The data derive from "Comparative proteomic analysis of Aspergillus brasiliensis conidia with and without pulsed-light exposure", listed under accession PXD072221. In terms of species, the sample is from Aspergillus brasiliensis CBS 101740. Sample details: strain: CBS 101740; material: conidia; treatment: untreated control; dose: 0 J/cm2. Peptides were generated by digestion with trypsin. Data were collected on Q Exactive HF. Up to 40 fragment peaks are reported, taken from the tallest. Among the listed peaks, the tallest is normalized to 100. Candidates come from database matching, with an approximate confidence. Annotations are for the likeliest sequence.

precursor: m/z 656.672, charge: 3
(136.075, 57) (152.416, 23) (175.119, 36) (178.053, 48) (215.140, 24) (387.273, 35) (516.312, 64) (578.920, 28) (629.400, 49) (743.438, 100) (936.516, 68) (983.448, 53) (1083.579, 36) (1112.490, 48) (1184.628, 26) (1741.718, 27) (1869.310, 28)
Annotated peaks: 175.119 is y1 +R; 387.273 is y3 +IV; 516.312 is y4 +E; 629.400 is y5 +I; 743.438 is y6 +N; 983.448 is b9; 1112.490 is b10 +E; 1083.579 is y9-NH3
Peptide: SSLSHQDLDELNIEIVR (90%)
Modified residues: none; Bond coverage: 7 of 16; From protein: V-type proton ATPase subunit (ASPBRDRAFT_203601, A0A1L9UW14); Protein positions: 162-178; Taxon: Aspergillus brasiliensis; Residues the ladder does not order: S1-D9, I15-V16